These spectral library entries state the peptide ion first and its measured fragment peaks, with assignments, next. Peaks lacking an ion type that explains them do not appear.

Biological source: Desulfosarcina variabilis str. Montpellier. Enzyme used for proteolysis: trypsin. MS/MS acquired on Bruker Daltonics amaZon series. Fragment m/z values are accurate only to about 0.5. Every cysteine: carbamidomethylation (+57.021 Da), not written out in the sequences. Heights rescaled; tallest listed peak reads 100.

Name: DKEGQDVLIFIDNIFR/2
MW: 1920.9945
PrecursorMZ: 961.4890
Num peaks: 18
549.4 87 y4
558.4 6 b5
664.5 9 y5
673.4 27 b6
674.4 13 b6 iso1
772.6 9 b7
777.6 11 y6
778.7 4 y6 iso1
885.5 13 b8
886.6 7 b8 iso1
924.6 100 y7
998.7 73 b9
1037.8 16 y8
1150.7 11 y9
1250.0 13 y10
1258.8 11 b11
1347.8 5 y11-NH3
1373.9 91 b12
Confidence in the match: 0.99